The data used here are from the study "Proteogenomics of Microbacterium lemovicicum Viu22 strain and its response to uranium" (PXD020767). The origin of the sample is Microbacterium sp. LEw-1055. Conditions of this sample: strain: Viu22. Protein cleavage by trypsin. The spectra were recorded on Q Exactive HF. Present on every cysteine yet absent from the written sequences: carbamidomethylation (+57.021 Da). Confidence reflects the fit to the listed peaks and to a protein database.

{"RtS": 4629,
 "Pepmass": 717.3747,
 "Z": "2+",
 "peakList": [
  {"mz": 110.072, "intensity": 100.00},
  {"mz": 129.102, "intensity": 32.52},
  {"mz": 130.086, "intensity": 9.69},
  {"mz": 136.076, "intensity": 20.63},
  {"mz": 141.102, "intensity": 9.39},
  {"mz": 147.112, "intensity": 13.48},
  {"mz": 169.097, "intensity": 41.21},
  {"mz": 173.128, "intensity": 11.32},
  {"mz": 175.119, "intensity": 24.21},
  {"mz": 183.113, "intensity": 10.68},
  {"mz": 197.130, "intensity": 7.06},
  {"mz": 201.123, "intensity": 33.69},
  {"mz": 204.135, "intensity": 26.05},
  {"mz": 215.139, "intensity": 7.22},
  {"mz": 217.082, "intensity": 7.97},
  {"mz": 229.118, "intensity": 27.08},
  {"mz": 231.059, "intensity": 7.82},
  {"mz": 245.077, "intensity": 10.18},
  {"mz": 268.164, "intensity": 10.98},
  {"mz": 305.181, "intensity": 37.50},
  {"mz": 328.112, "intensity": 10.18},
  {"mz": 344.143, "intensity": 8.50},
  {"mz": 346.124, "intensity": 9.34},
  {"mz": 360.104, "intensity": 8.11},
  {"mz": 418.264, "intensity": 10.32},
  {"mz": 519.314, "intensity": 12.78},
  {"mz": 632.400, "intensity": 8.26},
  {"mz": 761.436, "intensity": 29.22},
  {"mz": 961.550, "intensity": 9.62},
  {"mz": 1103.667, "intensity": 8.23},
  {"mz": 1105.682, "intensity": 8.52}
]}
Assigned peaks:
y1 +K: 147.112
y2 +G: 204.135
y3 +T: 305.181
y4 +L: 418.264
y5 +T: 519.314
y6 +L: 632.400
y7 +E: 761.436
y9 +TV: 961.550
b2 +ID: 229.118
b3 +D: 344.143
y1-H2O: 129.102
y1-NH3: 130.086
a2: 201.123
internal-DET-H2O: 328.112
internal-DET: 346.124
internal-DDE: 360.104
Ranked matches:
#1 IDDETVELTLTGK	firm
Calculated mass: 1432.7297 Da
Mass error: +3.6 ppm
Neutral mass: 1432.735 Da
Order taken from the database: I1-D2, T5-V6